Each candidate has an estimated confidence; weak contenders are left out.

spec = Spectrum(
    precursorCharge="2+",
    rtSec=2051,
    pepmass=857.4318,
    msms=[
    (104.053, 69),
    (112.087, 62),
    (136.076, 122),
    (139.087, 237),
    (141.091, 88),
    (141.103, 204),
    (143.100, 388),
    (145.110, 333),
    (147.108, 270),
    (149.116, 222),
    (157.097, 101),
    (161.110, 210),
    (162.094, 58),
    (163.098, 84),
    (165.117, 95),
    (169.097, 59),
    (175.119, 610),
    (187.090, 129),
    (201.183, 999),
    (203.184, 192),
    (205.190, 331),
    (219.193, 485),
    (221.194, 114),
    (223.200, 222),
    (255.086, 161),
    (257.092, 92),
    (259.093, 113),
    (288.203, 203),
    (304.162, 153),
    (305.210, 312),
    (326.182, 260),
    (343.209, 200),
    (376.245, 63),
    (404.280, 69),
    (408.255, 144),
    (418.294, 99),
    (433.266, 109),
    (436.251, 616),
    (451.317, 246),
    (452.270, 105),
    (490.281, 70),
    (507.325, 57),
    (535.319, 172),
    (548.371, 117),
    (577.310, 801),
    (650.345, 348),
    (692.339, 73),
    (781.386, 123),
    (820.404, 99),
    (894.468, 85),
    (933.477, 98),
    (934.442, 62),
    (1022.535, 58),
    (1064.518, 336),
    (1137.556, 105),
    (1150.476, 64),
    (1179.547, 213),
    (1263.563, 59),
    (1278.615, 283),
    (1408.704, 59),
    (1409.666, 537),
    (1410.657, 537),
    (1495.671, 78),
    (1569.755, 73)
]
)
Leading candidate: (itraq8)-MVDMLQDSFPAR - high
Modified residues: an iTRAQ 8-plex tag on the N-terminus
Molecular formula: C67[13C]7H120N19[15N]O22S2
Precursor error: -2.5 ppm
Intensity explained: 40%
Cleavages seen: 10 of 11
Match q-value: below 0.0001
Precursor neutral mass: 1712.849 Da
Order not fixed by the main ion series: P10-A11
Assignments:
* 104.05 = immonium M
* 112.09 = immonium R-NH3
* 175.12 = y1+
* 305.21 = cleaved tag
* 326.18 = y3-NH3+
* 343.21 = y3+
* 408.26 = a1+
* 436.25 = b1+
* 490.28 = y4+
* 507.33 = a2+
* 535.32 = b2+
* 577.31 = y5+
* 650.35 = b3+
* 692.34 = y6+
* 781.39 = b4+
* 820.40 = y7+
* 894.47 = b5+
* 933.48 = y8+
* 1022.54 = b6+
* 1064.52 = y9+
* 1137.56 = b7+
* 1179.55 = y10+
* 1278.62 = y11+

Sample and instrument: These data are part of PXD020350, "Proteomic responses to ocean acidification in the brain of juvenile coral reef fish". The sample was obtained from Acanthochromis polyacanthus. Sample details: material: whole brain; time: juvenile, 5 weeks old; extract: protein, tryptic peptides, SCX fractionated; mixed channels: control and elevated CO2 (short-term, long-term, inter-generational) for sensitive and tolerant parental phenotypes. The proteins underwent trypsin digestion. Spectra from Q Exactive HF.